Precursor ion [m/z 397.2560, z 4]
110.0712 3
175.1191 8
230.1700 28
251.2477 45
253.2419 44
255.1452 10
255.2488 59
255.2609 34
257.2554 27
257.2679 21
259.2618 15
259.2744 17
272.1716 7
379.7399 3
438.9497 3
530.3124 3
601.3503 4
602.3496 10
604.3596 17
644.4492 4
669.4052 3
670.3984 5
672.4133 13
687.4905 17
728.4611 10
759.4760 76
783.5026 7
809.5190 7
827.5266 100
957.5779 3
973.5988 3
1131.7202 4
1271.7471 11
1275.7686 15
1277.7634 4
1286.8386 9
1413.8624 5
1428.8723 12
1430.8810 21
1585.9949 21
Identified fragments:
- y1 +R, 175.1191
- y2 +P, 272.1716
- y5 +PTK(tmt), 827.5266
- b2 +(tmt)-GK(tmt), 644.4492
- b3 +D, 759.4760
- b5 +PT, 957.5779
- b6^3+ +K(tmt), 438.9497
- y2-NH3, 255.1452
- y5-H2O, 809.5190
- prec, 1585.9949
- tag ion, 230.1700
Candidates, best first:
1. (tmt)-GK(tmt)DPTK(tmt)PR, 0.99
Molecular formula: C62[13C]12H127N16[15N]3O18; Theoretical neutral mass: 1584.9920 Da; Mass error: +1.8 ppm; Explained intensity: 38%; Bonds covered: 5 of 7; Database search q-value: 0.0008; Protein match: High mobility group protein B1-like (A0A3Q2CZM1); Location: 2-9; Residues the ladder does not order: G1-K2, P4-T5

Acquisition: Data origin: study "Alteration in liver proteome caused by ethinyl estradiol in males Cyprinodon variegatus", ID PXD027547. Sampled organism(s): Cyprinodon variegatus. The proteins had been digested by trypsin. Instrument = LTQ Orbitrap Elite.